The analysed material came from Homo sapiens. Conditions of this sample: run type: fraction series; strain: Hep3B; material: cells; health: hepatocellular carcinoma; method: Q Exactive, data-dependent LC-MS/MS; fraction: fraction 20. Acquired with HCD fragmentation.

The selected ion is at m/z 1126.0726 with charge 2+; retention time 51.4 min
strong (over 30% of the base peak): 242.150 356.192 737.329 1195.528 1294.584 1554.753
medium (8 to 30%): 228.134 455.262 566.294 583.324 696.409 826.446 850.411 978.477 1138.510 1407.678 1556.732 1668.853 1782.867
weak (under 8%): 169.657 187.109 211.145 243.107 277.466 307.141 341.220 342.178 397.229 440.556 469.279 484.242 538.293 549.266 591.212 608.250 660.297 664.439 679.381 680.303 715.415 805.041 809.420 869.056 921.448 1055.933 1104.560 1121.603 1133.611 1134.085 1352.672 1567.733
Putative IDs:
1. LQNLNIFLVGC[Carbamidomethyl]GAIGC[Carbamidomethyl]EMLK picked at isotope +1 (very likely, 90%)
Chemical formula: C98H164N26O28S3
Theoretical neutral mass: 2249.1371 Da
Share of listed intensity explained: 72%
Bonds covered: 14 of 19
Species: Homo sapiens
Observed mass: 2250.131 Da (M+1 peak)
Order taken from the database: L1-Q2, C16-K20
Peak annotations: 228.134 = int(NL) | 242.150 = b2 | 243.107 = int(QN) | 341.220 = int(LNI) | 342.178 = int(NLN) | 356.192 = b3 | 455.262 = int(NLNI) | 469.279 = b4 | 566.294 = b5-NH3 | 583.324 = b5 | 679.381 = b6-NH3 | 680.303 = y5 | 696.409 = b6 | 737.329 = y6 | 826.446 = b7-NH3 | 850.411 = y7 | 921.448 = y8 | 978.477 = y9 | 1138.510 = y10 | 1195.528 = y11 | 1294.584 = y12 | 1407.678 = y13 | 1554.753 = y14